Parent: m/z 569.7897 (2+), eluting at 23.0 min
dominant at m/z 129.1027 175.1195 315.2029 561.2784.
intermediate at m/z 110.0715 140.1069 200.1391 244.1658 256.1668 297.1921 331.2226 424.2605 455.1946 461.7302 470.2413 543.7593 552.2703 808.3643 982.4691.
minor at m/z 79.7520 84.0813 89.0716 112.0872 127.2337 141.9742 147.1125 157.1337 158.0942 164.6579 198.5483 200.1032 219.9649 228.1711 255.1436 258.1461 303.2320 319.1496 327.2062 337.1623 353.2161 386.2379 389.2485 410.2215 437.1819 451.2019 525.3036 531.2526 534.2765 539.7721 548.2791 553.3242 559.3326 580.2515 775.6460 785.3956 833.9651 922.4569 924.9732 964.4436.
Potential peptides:
* AQHNEVERR (confidence 99%)
Calculated mass: 1137.5639 Da; Precursor error: +0.8 ppm; Share of listed intensity explained: 39%; Backbone bonds with an ion: 7 of 8; Precursor neutral mass: 1137.565 Da
Assignments: y1+ = 175.1195 | y2+ = 331.2226 | y4+ = 559.3326 | y7++ = 470.2413 | y8++ = 534.2765 | b2+ = 200.1032 | b3+ = 337.1623 | b4+ = 451.2019 | b5+ = 580.2515 | b7+ = 808.3643 | b8+ = 964.4436 | y1-NH3+ = 158.0942 | y6-NH3+ = 785.3956 | y7-NH3+ = 922.4569 | y7-NH3++ = 461.7302 | b3-H2O+ = 319.1496 | parent-NH3++ = 561.2784 | Imm-H = 110.0715 | Imm-R-NH3 = 112.0872

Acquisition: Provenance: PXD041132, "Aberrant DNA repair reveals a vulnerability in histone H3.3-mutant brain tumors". Biological source: Homo sapiens. Conditions of this sample: strain: U2OS; material: cells (histone gel bands from total extract). Cleaved with trypsin. Acquisition: HCD on Q Exactive HF.